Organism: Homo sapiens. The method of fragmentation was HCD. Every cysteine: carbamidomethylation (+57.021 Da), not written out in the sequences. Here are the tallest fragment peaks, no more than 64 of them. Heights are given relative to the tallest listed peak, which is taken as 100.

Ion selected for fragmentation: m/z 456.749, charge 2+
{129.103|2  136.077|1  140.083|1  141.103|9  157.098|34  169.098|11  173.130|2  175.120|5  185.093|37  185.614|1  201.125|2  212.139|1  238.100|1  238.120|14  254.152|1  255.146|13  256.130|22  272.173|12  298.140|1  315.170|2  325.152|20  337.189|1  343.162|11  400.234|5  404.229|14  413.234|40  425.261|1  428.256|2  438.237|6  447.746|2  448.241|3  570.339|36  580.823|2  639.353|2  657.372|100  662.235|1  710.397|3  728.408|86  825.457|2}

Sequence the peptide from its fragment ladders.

For the precursor at m/z 456.749 in charge state 2+, the neutral mass is 911.483 Da.

We read the y series from the C-terminus, starting from water plus a proton (19.018):
y1 175.120: +156.102 = R
y2 272.173: +97.053 = P
y3 400.234: +128.061 = Q
y5 570.339: +170.105 = a mass that would fit A + V, or G + L/I
y6 657.372: +87.033 = S
y7 728.408: +71.036 = A
y8 825.457: +97.049 = P
Subtract the last y ion from the whole peptide (MH+): 87.03 = S

From a start of one proton (1.007), the b ions read from the N-terminal end:
b2 185.093: +184.086 = a mass that would fit P + S
b3 256.130: +71.037 = A
b4 343.162: +87.032 = S

Reading, N- to C-terminus: SPAS<170.105>QPR (unresolved stretches are given as masses).

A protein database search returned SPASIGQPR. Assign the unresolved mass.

IG accounts for the 170.105 gap (calc. 170.106).
Its calculated mass is 911.482 Da, and the precursor gives 911.483.

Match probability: 0.99
Annotated peaks: y6 657.372, y7 728.408, y8 2+ 413.234, b2 185.093, y5 570.339, a2 157.098, b3 256.130, b4-H2O 325.152, b3-H2O 238.120, y8-H2O 2+ 404.229, y2-NH3 255.146, y2 272.173, int. PA 169.098, b4 343.162, int. PA-CO 141.103, b5-H2O 438.237, y1 175.120, y3 400.234, prec-NH3 2+ 448.241, y7-H2O 710.397, prec-H2O 2+ 447.746, y8 825.457, int. SI 201.125, a4 315.170, int. SI-CO 173.130